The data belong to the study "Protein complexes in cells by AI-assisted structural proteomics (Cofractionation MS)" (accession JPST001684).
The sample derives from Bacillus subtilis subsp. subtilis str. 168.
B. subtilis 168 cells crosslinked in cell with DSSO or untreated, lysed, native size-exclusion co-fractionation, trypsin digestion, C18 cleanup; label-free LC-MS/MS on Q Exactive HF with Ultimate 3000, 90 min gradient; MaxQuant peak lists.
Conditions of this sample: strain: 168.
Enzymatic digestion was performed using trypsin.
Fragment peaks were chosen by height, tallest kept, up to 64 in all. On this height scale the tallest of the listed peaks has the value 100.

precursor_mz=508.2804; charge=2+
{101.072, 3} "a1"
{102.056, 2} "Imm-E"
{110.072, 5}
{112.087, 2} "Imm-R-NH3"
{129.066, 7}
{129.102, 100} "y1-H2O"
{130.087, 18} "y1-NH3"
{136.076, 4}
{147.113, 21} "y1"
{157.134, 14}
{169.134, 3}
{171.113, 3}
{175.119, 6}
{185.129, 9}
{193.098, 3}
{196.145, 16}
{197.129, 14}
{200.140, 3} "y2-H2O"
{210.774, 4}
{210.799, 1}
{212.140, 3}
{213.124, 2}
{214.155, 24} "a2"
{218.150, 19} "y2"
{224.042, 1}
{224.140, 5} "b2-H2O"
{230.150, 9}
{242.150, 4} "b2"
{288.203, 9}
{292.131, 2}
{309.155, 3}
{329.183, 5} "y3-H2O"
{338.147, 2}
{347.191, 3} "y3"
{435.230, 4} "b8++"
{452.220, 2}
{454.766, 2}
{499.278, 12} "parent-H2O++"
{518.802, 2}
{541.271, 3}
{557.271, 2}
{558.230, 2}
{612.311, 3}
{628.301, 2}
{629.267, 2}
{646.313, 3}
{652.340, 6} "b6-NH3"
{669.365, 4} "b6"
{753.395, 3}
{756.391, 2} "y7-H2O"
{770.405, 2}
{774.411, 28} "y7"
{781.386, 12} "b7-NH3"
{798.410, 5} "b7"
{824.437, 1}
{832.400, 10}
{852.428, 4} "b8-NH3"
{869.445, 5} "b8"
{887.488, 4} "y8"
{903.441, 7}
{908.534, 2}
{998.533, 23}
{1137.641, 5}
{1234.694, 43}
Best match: QIGVRDEAK (prob. 99%)
Elemental formula: C42H74N14O15; Mass error: +0.4 ppm; Explained intensity: 55%; Backbone bonds with an ion: 5 of 8; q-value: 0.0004; Species: Bacillus subtilis